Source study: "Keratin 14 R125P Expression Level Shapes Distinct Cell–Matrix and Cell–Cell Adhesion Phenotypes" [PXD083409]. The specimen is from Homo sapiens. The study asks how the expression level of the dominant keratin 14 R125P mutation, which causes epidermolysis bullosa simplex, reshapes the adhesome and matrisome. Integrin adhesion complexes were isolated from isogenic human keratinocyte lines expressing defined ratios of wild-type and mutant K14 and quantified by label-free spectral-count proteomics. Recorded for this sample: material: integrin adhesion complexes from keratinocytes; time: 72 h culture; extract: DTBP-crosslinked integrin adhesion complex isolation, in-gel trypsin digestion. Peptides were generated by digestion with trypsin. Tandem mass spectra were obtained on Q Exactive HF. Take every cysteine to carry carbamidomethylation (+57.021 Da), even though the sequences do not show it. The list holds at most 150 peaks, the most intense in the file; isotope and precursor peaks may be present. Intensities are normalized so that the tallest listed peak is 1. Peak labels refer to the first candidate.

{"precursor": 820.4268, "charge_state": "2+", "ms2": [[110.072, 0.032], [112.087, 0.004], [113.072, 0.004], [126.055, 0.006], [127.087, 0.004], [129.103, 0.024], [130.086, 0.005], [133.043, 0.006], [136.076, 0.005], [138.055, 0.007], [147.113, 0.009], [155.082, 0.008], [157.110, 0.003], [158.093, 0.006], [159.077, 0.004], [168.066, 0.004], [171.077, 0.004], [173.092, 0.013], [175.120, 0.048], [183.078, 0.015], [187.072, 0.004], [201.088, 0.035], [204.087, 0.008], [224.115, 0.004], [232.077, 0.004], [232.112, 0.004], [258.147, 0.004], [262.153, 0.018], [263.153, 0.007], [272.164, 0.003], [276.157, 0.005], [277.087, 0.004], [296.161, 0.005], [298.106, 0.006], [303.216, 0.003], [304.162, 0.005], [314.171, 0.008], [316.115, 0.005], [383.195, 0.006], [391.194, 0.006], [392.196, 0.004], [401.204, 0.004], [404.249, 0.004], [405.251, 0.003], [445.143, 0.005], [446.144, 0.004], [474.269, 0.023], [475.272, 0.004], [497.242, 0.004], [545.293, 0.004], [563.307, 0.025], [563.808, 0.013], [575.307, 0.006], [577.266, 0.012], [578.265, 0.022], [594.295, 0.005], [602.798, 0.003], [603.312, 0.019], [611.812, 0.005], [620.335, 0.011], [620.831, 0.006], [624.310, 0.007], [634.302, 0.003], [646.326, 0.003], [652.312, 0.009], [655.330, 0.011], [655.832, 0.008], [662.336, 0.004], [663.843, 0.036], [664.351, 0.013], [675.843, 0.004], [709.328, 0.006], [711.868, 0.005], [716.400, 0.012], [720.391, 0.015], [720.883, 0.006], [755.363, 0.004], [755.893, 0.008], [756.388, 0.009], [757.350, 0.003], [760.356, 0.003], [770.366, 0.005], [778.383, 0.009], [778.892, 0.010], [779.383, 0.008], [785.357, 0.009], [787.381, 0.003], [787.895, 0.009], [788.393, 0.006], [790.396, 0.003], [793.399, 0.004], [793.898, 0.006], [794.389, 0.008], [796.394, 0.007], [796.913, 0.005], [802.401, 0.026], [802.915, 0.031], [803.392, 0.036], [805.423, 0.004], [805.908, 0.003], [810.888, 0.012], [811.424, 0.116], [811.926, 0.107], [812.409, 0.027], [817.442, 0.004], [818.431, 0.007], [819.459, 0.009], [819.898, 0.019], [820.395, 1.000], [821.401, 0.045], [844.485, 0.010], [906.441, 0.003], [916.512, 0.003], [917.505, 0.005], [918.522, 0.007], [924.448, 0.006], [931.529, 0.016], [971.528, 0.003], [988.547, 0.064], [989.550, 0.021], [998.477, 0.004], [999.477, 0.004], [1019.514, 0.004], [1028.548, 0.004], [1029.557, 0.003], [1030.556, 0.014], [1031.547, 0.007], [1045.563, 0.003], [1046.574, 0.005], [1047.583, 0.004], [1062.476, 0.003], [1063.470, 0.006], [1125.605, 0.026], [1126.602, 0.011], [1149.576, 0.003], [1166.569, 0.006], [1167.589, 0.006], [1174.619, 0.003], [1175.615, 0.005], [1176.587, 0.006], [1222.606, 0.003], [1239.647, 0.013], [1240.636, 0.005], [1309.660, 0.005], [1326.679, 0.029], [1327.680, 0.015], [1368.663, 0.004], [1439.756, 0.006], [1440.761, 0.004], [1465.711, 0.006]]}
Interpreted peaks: 175.120 y1 | 304.162 y2 | 474.269 y4 | 603.312 y5 | 716.400 y6 | 844.485 y7 | 931.529 y8 | 988.547 y9 | 1125.605 y10 | 563.307 y10++ | 1239.647 y11 | 620.335 y11++ | 1326.679 y12 | 663.843 y12++ | 1439.756 y13 | 720.391 y13++ | 755.893 y14++ | 201.088 b2 | 314.171 b3 | 401.204 b4 | 652.312 b6 | 709.328 b7 | 924.448 b9 | 1166.569 b11 | 1465.711 b14 | 157.110 y1-H2O | 158.093 y1-NH3 | 971.528 y9-NH3 | 1222.606 y11-NH3 | 611.812 y11-NH3++ | 1309.660 y12-NH3 | 655.330 y12-NH3++ | 711.868 y13-NH3++ | 183.078 b2-H2O | 296.161 b3-H2O | 383.195 b4-H2O | 497.242 b5-H2O | 634.302 b6-H2O | 906.441 b9-H2O | 1019.514 b10-H2O | 1149.576 b11-NH3 | 173.092 a2 | 624.310 a6 | 811.424 precursor-H2O++ | 159.077 internal EG-CO | 187.072 internal EG | 272.164 internal AIS | 110.072 imm. H | 112.087 imm. R-NH3 | 475.272 y4 M+1 | 563.808 y10++ M+1 | 620.831 y11++ M+1 | 655.832 y12-NH3++ M+1 | 664.351 y12++ M+1 | 756.388 y14++ M+1 | 811.926 precursor-H2O++ M+1 | 989.550 y9 M+1 | 1126.602 y10 M+1 | 1327.680 y12 M+1 | 1440.761 y13 M+1
Interpretation: [Acetyl]-SAISNHGSKIEGLER
How sure: 0.80
Other candidates: anything else [0.20]
Observed mass: 1638.839 Da